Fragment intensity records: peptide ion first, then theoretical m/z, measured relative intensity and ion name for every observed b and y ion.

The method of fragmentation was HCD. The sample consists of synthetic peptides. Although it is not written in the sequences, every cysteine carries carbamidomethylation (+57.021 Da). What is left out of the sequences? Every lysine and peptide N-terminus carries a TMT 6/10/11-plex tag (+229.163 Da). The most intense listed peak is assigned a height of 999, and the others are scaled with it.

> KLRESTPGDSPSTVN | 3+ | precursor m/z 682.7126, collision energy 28
133.061	97	y1
232.129	122	y2
333.177	24	y3
517.262	146	y5
587.371	219	b6^2
604.294	73	y6
664.409	24	b8^2
721.922	877	b9^2
765.438	999	b10^2
857.480	390	b12^2
873.395	24	y9
908.004	731	b13^2
957.538	122	b14^2

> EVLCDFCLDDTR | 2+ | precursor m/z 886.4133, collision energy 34
175.119	500	y1
276.167	999	y2
359.213	280	b1
391.194	160	y3
458.281	230	b2
571.365	120	b3
619.305	10	y5
731.396	40	b4
779.335	20	y6
846.423	240	b5
926.404	170	y7
993.491	50	b6
1041.431	20	y8
1153.522	40	b7
1201.461	30	y9
1381.633	40	b9
1413.614	30	y11
1496.660	80	b10

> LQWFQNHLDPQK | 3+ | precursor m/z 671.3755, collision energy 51
343.254	569	b1
376.276	360	y1
471.313	999	b2
504.334	130	y2
601.387	310	y3
657.392	330	b3
716.414	20	y4
804.461	120	b4
932.519	50	b5
1046.562	20	b6

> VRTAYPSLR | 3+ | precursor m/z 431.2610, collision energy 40
175.119	799	y1
236.648	190	y4^2
243.174	210	b2^2
288.203	90	y2
293.697	70	b3^2
318.179	20	y5^2
329.216	100	b4^2
329.239	90	b1
375.235	270	y3
410.748	460	b5^2
459.274	190	b6^2
472.288	999	y4
482.272	30	y8^2
502.790	330	b7^2
559.332	100	b8^2
635.351	160	y5
657.424	30	b4
706.388	100	y6
807.436	100	y7
820.488	50	b5
1004.573	20	b7

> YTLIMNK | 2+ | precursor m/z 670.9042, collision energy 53
376.276	230	y1
393.234	999	b1
490.319	130	y2
494.281	969	b2
607.365	320	b3
621.359	100	y3
720.449	50	b4
734.443	10	y4

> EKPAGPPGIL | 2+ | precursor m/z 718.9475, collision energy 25
359.213	40	b1
399.260	20	y4
471.295	80	b5^2
496.313	160	y5
519.821	140	b6^2
553.334	40	y6
568.347	20	b7^2
596.858	220	b8^2
653.400	999	b9^2
716.471	90	b2
721.424	70	y8
884.561	50	b4
941.582	110	b5
1078.682	30	y9